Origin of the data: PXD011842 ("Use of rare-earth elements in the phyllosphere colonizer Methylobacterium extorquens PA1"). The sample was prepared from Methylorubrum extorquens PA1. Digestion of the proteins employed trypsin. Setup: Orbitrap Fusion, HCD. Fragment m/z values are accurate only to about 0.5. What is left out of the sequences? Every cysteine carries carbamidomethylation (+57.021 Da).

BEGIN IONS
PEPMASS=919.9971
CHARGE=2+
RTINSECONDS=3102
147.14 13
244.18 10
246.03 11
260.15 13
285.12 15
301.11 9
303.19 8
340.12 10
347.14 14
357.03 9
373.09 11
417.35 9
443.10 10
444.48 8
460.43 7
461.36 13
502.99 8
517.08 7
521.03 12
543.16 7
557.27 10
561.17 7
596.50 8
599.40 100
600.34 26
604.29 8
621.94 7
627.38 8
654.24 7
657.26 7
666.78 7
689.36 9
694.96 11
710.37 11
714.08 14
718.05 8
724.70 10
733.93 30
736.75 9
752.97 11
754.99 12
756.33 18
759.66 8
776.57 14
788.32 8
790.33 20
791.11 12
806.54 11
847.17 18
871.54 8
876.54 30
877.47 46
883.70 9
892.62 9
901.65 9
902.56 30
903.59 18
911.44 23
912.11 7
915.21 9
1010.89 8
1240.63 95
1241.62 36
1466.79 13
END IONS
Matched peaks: 147.14 = y_1 +K, 260.15 = y_2 +L, 373.09 = y_3 +I, 599.40 = y_5 +PE, 285.12 = b_2 +RK, 883.70 = b_8, 1240.63 = b_11 +EID, 1466.79 = b_13 +PE, 733.93 = b_13²⁺, 847.17 = b_15²⁺ +IL, 627.38 = a_6, 600.34 = y_5 iso1, 1241.62 = b_11 iso1
Assignment: RKGPESLDEIDPEILK, 0.90
Modifications: none | Molecular formula: C80H135N21O28 | Share of listed intensity explained: 39% | Bonds covered: 6 of 15 | Residues the ladder does not order: R1-K2, G3-D8, E9-D11, P12-E13